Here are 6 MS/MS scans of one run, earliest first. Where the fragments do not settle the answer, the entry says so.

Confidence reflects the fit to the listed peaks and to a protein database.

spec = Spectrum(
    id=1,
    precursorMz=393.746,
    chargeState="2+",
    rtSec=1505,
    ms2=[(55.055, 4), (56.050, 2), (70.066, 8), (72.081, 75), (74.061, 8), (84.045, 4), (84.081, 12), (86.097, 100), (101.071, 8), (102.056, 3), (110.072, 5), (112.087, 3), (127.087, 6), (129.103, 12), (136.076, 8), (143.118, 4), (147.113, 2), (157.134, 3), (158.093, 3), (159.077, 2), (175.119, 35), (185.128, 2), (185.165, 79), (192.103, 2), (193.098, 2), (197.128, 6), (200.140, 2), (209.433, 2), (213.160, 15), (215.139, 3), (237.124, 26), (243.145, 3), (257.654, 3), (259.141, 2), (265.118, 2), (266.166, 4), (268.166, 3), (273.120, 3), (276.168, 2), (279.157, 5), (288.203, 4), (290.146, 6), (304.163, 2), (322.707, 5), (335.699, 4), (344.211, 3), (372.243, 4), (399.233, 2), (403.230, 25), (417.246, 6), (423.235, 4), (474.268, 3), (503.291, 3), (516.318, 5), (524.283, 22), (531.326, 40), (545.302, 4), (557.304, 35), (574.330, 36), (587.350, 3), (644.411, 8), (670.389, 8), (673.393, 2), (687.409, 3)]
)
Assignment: no confident match

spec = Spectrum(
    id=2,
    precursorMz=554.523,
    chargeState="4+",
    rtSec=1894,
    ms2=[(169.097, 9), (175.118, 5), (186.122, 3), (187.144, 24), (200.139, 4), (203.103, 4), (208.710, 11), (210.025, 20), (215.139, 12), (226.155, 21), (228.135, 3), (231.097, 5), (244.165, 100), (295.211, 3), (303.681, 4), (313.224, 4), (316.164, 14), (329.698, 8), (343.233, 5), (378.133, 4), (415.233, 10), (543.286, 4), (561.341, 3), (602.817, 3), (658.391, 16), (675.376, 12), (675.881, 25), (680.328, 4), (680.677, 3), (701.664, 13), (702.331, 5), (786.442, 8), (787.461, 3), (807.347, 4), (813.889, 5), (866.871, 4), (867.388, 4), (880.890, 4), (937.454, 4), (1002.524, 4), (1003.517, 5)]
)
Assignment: ITEM(+15.99)VHNEDKSEGAPAFVPK
Probability: 0.90
PTMs: oxidation on M4 | Molecular formula: C96H151N25O33S | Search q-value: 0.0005 | Residues the ladder does not order: I1-T2, E3-K10, S11-E12, G13-A14, A16-F17, P19-K20
Marked peaks: {"int(AP)": 169.097, "a2": 187.144, "int(TE-CO)": 203.103, "b2": 215.139, "y2-H2O": 226.155, "int(TE)": 231.097, "y2": 244.165, "int(PAF)": 316.164, "y6 2+": 329.698, "y3": 343.233, "int(TEM(+15.99))": 378.133, "int(PAFV)": 415.233, "y5": 561.341, "y6": 658.391, "y8": 786.442, "y10": 1002.524}

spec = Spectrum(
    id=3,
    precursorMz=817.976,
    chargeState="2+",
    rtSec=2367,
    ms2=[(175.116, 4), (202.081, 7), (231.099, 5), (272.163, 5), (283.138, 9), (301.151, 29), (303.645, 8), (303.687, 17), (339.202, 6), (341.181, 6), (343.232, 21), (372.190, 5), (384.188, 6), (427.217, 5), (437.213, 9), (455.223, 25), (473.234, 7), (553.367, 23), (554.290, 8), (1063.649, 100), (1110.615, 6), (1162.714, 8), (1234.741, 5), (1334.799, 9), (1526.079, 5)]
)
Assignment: not identified

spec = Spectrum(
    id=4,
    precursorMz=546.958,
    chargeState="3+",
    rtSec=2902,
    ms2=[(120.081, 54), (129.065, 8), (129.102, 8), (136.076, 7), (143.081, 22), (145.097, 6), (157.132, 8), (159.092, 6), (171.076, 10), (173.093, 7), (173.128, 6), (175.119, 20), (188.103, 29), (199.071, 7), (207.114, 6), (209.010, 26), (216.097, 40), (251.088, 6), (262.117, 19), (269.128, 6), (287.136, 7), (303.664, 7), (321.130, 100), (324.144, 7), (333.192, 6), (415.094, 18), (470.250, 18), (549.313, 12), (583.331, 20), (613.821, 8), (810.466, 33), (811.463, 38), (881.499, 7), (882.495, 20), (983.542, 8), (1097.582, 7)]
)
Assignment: not identified

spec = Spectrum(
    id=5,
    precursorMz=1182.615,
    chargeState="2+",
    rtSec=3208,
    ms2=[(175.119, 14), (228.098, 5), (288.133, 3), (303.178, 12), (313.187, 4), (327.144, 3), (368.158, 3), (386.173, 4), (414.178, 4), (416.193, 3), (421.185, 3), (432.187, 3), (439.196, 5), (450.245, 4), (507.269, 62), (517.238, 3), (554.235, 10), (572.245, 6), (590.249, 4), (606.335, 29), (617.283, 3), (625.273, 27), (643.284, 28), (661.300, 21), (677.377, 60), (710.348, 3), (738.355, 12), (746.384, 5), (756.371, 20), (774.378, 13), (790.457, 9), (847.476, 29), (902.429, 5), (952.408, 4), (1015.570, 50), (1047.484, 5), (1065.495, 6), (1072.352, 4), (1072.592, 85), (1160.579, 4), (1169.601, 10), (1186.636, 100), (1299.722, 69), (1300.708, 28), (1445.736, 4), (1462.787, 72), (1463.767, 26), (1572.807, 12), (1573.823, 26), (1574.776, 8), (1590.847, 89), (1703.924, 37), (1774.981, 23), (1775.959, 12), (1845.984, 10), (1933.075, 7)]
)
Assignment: no confident match

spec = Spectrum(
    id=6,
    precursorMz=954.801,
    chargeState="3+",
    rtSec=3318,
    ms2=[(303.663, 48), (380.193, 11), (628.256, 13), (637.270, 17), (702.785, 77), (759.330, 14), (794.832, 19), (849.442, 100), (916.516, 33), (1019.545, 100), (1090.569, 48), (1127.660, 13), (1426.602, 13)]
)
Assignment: QAIDDDSNQTGQMLAALAGLPQATFASK
Probability: 0.60
Marked peaks: {"y6-H2O 2+": 303.663, "y8": 849.442, "y10": 1019.545, "y11": 1090.569}

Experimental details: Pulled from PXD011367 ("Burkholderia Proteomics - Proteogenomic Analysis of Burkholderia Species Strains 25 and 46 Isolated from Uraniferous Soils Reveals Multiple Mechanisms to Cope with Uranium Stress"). This sample is of Burkholderia sp. H5.7(2011) origin. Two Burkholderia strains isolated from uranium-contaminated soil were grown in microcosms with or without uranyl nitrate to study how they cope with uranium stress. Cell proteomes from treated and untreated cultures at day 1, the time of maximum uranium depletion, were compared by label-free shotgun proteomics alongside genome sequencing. Protease for the digest: trypsin. Instrument: Q Exactive.